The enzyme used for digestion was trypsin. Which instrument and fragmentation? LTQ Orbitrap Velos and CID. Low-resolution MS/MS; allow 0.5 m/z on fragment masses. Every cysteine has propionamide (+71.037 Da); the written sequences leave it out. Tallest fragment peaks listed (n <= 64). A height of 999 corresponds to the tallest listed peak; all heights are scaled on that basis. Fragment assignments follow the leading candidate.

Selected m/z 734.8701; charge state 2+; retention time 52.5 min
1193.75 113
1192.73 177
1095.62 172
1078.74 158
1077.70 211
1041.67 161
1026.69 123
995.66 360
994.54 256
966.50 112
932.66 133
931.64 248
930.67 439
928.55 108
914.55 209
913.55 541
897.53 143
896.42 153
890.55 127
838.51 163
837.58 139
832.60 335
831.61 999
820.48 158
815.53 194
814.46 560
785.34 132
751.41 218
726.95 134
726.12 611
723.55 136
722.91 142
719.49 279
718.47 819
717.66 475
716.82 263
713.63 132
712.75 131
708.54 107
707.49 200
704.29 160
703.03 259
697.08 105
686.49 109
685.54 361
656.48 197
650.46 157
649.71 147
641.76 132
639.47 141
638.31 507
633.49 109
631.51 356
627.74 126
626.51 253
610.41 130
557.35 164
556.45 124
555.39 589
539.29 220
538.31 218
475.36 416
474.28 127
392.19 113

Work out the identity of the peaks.
y4 = 475.36; y6 +GV = 631.51; y7 +S = 718.47; y8 +I = 831.61; y9 +V = 930.67; y10 +F = 1077.70; y11 +D = 1192.73; b3 +M(+15.99)ED = 392.19; b4 +F = 539.29; b5 +V = 638.31; b6 +I = 751.41; b7 +S = 838.51; b9 +GV = 994.54; b10 +T = 1095.62; y5-NH3 = 557.35; b7-H2O = 820.48; a5 = 610.41; precursor-H2O^2 = 726.12; b5 isotope = 639.47; y7 isotope = 719.49; y8 isotope = 832.60; y9 isotope = 931.64; y10 isotope = 1078.74; y11 isotope = 1193.75

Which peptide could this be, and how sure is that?
M(+15.99)EDFVISGVTLNK
P(correct): 99%

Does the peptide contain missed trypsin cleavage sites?
No site was missed.

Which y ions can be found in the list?
y4, y6, y7, y8, y9, y10 and y11.

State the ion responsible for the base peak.
m/z 831.61 is due to y8, that is, the last 8 residues (ISGVTLNK), charge 1+.